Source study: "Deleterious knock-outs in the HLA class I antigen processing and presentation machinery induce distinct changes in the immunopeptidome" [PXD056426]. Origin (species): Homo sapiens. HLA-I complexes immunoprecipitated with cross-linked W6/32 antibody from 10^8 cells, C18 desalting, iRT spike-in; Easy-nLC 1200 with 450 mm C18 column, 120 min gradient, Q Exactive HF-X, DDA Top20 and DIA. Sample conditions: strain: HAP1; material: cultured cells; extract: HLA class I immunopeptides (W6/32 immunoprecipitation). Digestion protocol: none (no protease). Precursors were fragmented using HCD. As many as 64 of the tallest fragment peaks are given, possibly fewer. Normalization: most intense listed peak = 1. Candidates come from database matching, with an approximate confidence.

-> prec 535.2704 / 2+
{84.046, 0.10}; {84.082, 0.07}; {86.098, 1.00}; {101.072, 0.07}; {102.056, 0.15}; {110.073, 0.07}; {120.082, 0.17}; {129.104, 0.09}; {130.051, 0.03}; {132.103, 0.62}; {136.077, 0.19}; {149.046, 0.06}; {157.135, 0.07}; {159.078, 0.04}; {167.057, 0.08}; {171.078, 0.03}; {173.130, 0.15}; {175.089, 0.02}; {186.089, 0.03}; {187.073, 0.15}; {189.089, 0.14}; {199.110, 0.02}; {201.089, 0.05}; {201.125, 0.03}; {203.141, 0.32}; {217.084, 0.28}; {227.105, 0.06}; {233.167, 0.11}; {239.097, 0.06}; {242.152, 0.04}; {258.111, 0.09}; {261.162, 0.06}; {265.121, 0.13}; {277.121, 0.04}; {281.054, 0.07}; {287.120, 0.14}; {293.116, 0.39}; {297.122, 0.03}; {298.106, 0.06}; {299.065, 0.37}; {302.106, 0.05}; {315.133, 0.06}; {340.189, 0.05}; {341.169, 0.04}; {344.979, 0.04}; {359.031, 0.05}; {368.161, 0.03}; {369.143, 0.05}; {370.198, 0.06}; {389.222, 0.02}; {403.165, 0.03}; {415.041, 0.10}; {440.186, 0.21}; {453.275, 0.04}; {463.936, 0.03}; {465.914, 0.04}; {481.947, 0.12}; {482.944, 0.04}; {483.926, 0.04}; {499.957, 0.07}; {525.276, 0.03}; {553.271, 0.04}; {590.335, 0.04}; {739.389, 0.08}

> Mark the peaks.
m/z 132.103: y1
m/z 203.141: y2
m/z 293.116: b2
m/z 440.186: b3
m/z 553.271: b4
m/z 265.121: a2
m/z 525.276: a4
m/z 159.078: int(GE-CO)
m/z 186.089: int(QG)
m/z 187.073: int(GE)
m/z 201.089: int(EA)
m/z 233.167: int(FI-CO)
m/z 242.152: int(IQ)
m/z 258.111: int(GEA)
m/z 261.162: int(FI)
m/z 277.121: int(EF)
m/z 297.122: int(QGE-H2O)
m/z 315.133: int(QGE)
m/z 389.222: int(FIQ)
m/z 84.046: E-H2O immonium
m/z 86.098: L/I immonium
m/z 101.072: Q immonium
m/z 102.056: E immonium
m/z 120.082: F immonium
m/z 136.077: Y immonium

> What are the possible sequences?
YEFIQGEAL - 0.99